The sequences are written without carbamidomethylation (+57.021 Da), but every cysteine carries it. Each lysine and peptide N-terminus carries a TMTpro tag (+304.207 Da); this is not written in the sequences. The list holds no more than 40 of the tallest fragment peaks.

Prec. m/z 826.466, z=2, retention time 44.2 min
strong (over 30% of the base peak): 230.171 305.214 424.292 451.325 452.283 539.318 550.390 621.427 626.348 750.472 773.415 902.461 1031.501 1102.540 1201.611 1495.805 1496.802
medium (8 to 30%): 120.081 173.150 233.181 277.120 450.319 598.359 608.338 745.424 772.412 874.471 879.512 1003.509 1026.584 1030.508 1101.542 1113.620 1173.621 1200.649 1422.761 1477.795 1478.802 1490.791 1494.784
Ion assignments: {"120.081": "immonium F", "277.120": "int. FE", "305.214": "intact tag", "424.292": "a1", "451.325": "y1", "452.283": "b1", "539.318": "b2", "550.390": "y2", "598.359": "a3", "608.338": "b3-18", "621.427": "y3", "626.348": "b3", "745.424": "a4", "750.472": "y4", "773.415": "b4", "874.471": "a5", "879.512": "y5", "902.461": "b5", "1003.509": "a6", "1026.584": "y6", "1031.501": "b6", "1102.540": "b7", "1113.620": "y7", "1173.621": "a8", "1200.649": "y8", "1201.611": "b8"}
Shortlist: {"FSSFEEAVK": "99%"}
Mods: only the fixed ones
Molecular formula: C64[13C]14H120N12[15N]4O22
Share of listed intensity explained: 75%
Protein match: Receptor-type tyrosine-protein phosphatase zeta (Ptprz1, B9EKR1)
Residues: 163-171
Species: Mus musculus
Measured neutral mass: 1650.917 Da
Residues whose order the peaks leave open: none

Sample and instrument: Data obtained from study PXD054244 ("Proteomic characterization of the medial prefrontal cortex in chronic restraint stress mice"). The analysed material came from Mus musculus. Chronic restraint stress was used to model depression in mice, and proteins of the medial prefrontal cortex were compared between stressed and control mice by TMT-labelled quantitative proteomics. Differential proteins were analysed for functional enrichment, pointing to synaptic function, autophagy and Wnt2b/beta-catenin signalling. Experimental condition: material: medial prefrontal cortex. The peptides result from digestion with trypsin. Instrument: Orbitrap Fusion Lumos.